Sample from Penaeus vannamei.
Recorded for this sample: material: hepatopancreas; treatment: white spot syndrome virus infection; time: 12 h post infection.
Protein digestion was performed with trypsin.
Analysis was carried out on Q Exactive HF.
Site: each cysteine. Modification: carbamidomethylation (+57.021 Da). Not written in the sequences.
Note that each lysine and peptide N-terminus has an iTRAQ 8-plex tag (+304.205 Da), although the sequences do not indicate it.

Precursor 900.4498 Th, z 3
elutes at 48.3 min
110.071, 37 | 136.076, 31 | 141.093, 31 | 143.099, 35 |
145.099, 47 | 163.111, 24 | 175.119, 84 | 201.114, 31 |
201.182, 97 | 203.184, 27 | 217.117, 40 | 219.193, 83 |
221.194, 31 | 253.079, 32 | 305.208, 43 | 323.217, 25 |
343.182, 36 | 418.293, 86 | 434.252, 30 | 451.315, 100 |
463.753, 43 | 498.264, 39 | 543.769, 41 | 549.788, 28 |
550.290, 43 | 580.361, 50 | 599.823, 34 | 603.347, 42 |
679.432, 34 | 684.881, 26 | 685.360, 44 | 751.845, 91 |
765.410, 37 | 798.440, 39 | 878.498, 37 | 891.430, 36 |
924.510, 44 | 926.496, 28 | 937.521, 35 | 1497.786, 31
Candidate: EHNIQCVSDDFLEEVEK
Probability correct: 0.99
Modifications: only the fixed ones | Molecular formula: C102[13C]14H183N29[15N]2O40S | Calculated mass: 2698.3370 Da | Mass error: -3.5 ppm | Share of listed intensity explained: 35% | Protein match: Poly [ADP-ribose] polymerase (C7M84_011317, A0A3R7NYK6) | Protein positions: 400-416 | Organism: Penaeus vannamei | Stretches of unproven order: H2-N3, V7-D10, F11-L12
Peak identities: imm H (110.071) | b3^2+ (343.182) | b1 (434.252) | y1 (451.315) | b5^2+ (463.753) | b6^2+ (543.769) | y2 (580.361) | y3 (679.432) | b3 (685.360) | b10^2+ (751.845) | b4 (798.440) | b5 (926.496) | y5 (937.521)